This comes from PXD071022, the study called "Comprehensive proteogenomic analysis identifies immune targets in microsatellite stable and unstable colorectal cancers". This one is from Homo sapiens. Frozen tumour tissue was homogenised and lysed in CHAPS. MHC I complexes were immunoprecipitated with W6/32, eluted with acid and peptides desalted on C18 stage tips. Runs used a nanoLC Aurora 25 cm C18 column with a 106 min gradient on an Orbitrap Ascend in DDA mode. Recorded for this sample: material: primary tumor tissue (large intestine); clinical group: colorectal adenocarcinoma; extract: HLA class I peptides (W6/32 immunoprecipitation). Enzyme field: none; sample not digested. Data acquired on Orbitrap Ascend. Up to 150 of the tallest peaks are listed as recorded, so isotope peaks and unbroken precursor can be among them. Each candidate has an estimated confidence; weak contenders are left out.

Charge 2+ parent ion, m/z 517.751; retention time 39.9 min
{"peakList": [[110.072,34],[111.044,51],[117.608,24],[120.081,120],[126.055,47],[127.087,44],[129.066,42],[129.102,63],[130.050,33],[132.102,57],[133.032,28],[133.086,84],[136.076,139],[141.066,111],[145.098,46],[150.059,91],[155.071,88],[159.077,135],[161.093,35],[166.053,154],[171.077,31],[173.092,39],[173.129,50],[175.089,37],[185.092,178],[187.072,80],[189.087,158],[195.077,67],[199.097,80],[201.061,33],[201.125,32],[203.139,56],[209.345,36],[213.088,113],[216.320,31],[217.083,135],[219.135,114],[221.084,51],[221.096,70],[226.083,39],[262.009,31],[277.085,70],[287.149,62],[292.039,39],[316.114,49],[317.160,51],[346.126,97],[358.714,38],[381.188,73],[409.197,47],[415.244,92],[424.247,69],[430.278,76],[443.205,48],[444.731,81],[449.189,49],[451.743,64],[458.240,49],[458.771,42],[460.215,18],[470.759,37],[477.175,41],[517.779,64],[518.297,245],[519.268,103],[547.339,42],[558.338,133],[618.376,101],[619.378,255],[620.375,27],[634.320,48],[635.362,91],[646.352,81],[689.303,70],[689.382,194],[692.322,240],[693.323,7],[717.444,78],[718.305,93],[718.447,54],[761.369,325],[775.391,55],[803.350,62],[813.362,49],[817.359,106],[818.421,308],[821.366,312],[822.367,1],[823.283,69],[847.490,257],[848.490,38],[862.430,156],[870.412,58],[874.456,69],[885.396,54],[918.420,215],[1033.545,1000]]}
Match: SEEMQARAL
Conf.: 99%
Modifications: none
Chemical formula: C41H71N13O16S
Calculated mass: 1033.4862 Da
Intensity explained: 14%
From protein: Prostacyclin synthase (PTGIS, Q16647)
Measured neutral mass: 1033.487 Da
Peaks accounted for: 132.10 y1 | 189.09 a2 | 203.14 y2 | 217.08 b2 | 346.13 b3 | 430.28 y4 | 558.34 y5 | 689.38 y6 | 818.42 y7 | 885.40 b8-H2O
Likely interfering peptide: DPESRPMAM, 2+, precursor 517.23. Ions: 150.06 y1 | 213.09 b2 | 221.10 y2 | 449.19 y4 | 692.32 y6 | 813.36 b7 | 821.37 y7 | 918.42 y8